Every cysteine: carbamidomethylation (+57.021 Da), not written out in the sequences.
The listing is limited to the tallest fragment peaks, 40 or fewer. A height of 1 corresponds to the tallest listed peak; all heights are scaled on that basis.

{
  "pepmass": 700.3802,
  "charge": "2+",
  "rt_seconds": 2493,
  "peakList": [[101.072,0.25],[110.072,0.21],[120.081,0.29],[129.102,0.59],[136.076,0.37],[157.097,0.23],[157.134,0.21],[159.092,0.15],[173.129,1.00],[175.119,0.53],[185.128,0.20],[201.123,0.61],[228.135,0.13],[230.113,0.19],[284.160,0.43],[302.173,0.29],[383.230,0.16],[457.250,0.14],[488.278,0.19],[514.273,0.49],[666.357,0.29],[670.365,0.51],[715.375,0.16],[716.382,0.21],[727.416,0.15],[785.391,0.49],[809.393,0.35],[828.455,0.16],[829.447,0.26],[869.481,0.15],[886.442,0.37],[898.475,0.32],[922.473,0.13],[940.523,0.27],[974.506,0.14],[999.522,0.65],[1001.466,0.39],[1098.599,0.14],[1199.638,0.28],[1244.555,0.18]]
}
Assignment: TVTVTLDGVGGPAGR (prob. 0.99)
Modifications: none
Monoisotopic mass: 1398.7467 Da
Explained intensity: 56%
Cleavages seen: 9 of 14
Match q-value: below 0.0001
Protein match: Oxidoreductase (FRAAL6309, Q0RC95)
Location: 212-226
Species: Frankia alni
Precursor neutral mass: 1398.746 Da
Order taken from the database: T1-V2, G8-V9, G11-G14
Fragment assignments:
| m/z | ion |
|---|---|
| 129.102 | GV-CO internal |
| 157.097 | GV internal |
| 173.129 | a2 |
| 175.119 | y1 |
| 201.123 | b2 |
| 284.160 | b3-H2O |
| 302.173 | b3 |
| 383.230 | b4-H2O |
| 457.250 | y5 |
| 514.273 | y6 |
| 670.365 | y8 |
| 785.391 | y9 |
| 898.475 | y10 |
| 999.522 | y11 |
| 1098.599 | y12 |
| 1199.638 | y13 |

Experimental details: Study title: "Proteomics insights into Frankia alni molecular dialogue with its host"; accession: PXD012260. Derived from Frankia alni ACN14a. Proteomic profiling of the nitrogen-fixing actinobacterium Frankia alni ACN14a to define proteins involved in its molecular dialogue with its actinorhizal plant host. The sample: strain: ACN14a. The sample was digested using trypsin. The experiment used Q Exactive as its mass spectrometer.